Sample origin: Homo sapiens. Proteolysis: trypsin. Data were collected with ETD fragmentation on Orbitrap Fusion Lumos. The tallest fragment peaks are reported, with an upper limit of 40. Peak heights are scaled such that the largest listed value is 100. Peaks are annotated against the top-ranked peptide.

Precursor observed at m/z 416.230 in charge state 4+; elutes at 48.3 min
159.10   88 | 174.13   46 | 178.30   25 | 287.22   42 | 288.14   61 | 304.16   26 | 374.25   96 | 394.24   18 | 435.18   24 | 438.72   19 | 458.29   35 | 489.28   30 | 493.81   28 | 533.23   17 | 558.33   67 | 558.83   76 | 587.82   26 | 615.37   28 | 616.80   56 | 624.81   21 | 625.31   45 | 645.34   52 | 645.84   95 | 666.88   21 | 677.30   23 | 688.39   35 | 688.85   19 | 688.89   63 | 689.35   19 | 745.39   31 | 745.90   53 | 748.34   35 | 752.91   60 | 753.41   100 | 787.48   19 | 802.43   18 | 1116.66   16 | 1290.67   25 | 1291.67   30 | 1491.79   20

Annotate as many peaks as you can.
z1 at 159.10, c1 at 174.13, c2 at 287.22, z2 at 288.14, y2 at 304.16, c3 at 374.25, c7++ at 394.24, z3 at 435.18, z7++ at 438.72, c8++ at 458.29, c4 at 489.28, c9++ at 493.81, c10++ at 558.33, c10++ isotope at 558.83, z10++ at 587.82, z11++ at 645.34, z5 at 677.30, c12++ at 688.39, z12++ at 688.85, z12++ isotope at 689.35, z13++ at 745.39, z13++ isotope at 745.90, z6 at 748.34, c13++ at 752.91, c13++ isotope at 753.41, c7 at 787.48, z11+H at 1290.67, z11+H isotope at 1291.67

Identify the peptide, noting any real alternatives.
* RLSDKGLKAELM(ox)ER 99%

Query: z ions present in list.
z1, z2, z3, z5, z6, z7, z10, z11, z12 and z13.

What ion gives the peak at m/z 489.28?
The signal at m/z 489.28 corresponds to c4, namely the first 4 residues (RLSD), charge 1+.

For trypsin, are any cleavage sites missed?
The chain stayed uncut after R1, K5 and K8, which makes 3.